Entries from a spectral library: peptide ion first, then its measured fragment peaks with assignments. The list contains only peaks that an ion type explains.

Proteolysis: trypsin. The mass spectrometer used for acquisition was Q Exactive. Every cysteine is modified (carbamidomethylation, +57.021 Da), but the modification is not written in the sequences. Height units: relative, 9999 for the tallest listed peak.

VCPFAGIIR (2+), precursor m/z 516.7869
773.467   9999 <y7> | 120.081   3352 <imm(F)> | 529.346   3230 <y5> | 676.415   2707 <y6> | 217.133   2510 <int(PF-28)> | 175.119   2481 <y1> |
373.188   1766 <int(PFAG)> | 245.129   1396 <int(PF)> | 260.106   1218 <b2> | 271.176   1123 <y2-17> | 232.112   954 <a2> | 486.271   949 <int(PFAGI)> |
133.043   840 <imm(C(cam))> | 316.165   721 <int(PFA)> | 458.310   711 <y4> | 158.093   552 <y1-17> | 756.442   543 <y7-17> | 401.288   292 <y3> |
387.239   235 <y7^2+> | 242.150   231 <int(AGI)> | 199.180   227 <int(II-28)> | 276.133   198 <int(FAG)> | 227.176   176 <int(II)> | 512.318   163 <y5-17> |
405.159   156 <int(CPF)>
Match probability: 0.99

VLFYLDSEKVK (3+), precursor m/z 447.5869
120.081   9999 <imm(F)> | 136.076   7778 <imm(Y)> | 129.102   6371 <y1-18> | 283.144   4189 <int(FY-28)> | 185.165   4108 <a2> | 705.378   1752 <y6> |
818.462   1720 <y7> | 147.113   1680 <y1> | 233.165   1506 <int(LF-28)> | 130.086   1399 <y1-17> | 249.160   1321 <int(YL-28)> | 213.160   1235 <b2> |
590.350   1184 <y5> | 240.134   986 <int(EK-18)> | 311.139   983 <int(FY)> | 374.276   798 <y3> | 246.181   743 <y2> | 261.160   677 <int(LF)> |
981.525   654 <y8> | 314.098   485 <int(DSE-18)> | 229.118   463 <int(LD)> | 258.144   339 <int(EK)> | 332.108   334 <int(DSE)> | 277.154   333 <int(YL)> |
217.081   333 <int(SE)> | 357.213   318 <int(EKV)> | 345.178   314 <int(SEK)> | 201.123   312 <int(LD-28)> | 460.202   278 <int(DSEK)> | 503.320   277 <y4> |
228.171   275 <y2-18>
Match probability: 0.99